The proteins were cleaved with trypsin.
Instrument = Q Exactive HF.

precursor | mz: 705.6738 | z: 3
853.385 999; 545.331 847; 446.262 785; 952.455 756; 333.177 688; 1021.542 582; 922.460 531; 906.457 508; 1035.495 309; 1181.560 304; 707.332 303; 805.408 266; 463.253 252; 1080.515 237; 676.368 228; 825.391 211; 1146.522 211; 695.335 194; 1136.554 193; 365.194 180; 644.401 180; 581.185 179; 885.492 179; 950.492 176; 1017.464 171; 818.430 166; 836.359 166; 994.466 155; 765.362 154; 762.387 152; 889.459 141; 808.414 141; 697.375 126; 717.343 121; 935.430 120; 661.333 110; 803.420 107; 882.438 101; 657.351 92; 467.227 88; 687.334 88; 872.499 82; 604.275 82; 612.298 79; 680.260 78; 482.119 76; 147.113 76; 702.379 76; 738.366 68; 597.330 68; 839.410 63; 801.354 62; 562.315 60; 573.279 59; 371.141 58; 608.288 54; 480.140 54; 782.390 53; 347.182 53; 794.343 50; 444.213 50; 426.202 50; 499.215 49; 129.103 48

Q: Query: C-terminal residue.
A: The residue is lysine (K).

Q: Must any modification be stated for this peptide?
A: None to report.

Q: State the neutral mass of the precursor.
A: By the relation M = (m/z − 1.00728) × 3, M is 2114.000 Da.

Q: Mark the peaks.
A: 129.103 is y1-H2O; 147.113 is y1; 347.182 is b3-H2O; 365.194 is b3; 444.213 is internal TENV; 463.253 is y4; 562.315 is y5; 573.279 is b5-H2O; 676.368 is y6; 805.408 is y7; 825.391 is a7; 836.359 is b7-NH3; 853.385 is b7; 906.457 is y8; 935.430 is b8-NH3; 952.455 is b8; 1035.495 is y9; 1080.515 is b9; 1146.522 is y10-NH3

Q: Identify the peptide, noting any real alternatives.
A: NLHPEDFVQETENVTQSK
Assignment confidence: confident

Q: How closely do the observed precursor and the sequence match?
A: The deviation from the calculated m/z of 705.6712 is +3.8 ppm.